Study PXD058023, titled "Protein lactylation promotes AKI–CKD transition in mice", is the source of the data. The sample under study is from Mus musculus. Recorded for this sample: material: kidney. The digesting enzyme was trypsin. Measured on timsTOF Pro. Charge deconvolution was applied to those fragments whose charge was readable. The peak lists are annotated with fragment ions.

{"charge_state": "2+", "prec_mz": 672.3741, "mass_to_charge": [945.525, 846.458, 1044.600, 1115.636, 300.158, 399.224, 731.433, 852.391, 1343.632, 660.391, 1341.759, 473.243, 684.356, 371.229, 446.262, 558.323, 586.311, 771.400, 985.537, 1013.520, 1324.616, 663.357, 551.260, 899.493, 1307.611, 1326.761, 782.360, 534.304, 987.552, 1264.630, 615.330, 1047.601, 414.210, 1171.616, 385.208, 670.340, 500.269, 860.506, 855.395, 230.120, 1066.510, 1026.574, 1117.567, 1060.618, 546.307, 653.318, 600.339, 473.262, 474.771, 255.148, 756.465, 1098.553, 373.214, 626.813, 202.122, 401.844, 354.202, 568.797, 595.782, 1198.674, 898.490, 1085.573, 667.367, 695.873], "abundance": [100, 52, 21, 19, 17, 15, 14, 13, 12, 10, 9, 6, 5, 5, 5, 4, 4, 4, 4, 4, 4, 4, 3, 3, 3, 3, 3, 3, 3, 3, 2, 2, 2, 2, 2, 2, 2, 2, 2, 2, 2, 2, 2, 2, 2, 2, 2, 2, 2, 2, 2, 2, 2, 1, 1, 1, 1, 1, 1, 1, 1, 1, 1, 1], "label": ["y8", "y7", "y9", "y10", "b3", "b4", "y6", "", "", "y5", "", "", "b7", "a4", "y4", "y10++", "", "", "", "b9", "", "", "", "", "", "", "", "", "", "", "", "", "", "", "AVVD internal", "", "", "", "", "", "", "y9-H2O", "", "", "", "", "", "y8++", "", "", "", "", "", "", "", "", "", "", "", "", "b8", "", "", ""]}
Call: DLAVVDAK[+86.0368]DAIK (confidence 90%)
Theoretical neutral mass: 1342.7344 Da
Share of listed intensity explained: 67%
From protein: Exocyst complex component 1 (Exoc1, Q8R3S6)
Protein positions: 74-85
Species: Mus musculus
Observed mass: 1342.734 Da